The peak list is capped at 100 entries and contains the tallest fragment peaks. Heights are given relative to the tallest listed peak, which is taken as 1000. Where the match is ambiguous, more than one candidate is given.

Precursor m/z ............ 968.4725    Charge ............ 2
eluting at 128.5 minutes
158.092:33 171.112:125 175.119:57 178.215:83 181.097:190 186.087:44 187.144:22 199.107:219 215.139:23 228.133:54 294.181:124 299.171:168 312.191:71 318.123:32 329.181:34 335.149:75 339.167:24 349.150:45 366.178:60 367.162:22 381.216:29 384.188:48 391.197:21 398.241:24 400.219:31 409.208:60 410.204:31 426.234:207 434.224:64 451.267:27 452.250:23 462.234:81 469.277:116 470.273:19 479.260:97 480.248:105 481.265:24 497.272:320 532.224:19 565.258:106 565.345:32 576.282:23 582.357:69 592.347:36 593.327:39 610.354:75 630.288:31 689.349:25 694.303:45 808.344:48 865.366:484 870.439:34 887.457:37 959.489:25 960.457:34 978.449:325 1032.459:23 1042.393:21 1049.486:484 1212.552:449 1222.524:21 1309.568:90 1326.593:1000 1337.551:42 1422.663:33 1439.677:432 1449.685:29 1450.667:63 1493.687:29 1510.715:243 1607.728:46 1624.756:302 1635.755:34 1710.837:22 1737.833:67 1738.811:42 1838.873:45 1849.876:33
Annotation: 175.12 y1, 335.15 y2, 565.26 y4, 694.30 y5, 808.34 y6, 865.37 y7, 978.45 y8, 1049.49 y9, 1212.55 y10, 1326.59 y11, 1439.68 y12, 1510.72 y13, 1624.76 y14, 1737.83 y15, 1838.87 y16, 199.11 b2, 312.19 b3, 426.23 b4, 497.27 b5, 610.35 b6, 887.46 b8, 158.09 y1-NH3, 318.12 y2-NH3, 1032.46 y9-NH3, 1309.57 y11-NH3, 1422.66 y12-NH3, 1493.69 y13-NH3, 1607.73 y14-NH3, 181.10 b2-H2O, 294.18 b3-H2O, 409.21 b4-NH3, 479.26 b5-H2O, 480.25 b5-NH3, 592.35 b6-H2O, 593.33 b6-NH3, 870.44 b8-NH3, 171.11 a2, 398.24 a4, 469.28 a5, 582.36 a6, 186.09 internal-NA, 187.14 internal-TI-CO, 215.14 internal-TI, 228.13 internal-IN, 299.17 internal-INA, 329.18 internal-TIN, 349.15 internal-NYA, 391.20 internal-INY, 400.22 internal-TINA, 462.23 internal-AINY
Sequence: PTINAINYALGNEMVC(cam)R, near certain
Modified residues: carbamidomethylation on C16
Elemental formula: C82H134N24O26S2
Calculated mass: 1934.9343 Da
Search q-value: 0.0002
Taxon: Homo sapiens
Precursor neutral mass: 1934.930 Da
Cleavage: one end was not made by the enzyme

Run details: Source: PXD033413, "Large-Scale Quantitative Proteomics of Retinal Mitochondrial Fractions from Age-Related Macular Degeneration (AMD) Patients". Organism(s): Homo sapiens. Sample conditions: material: retinal pigment epithelium, organelle-enriched fraction; clinical group: no AMD (Minnesota Grading System stage 1). The enzyme used for digestion was trypsin. Which instrument? Orbitrap Fusion Lumos.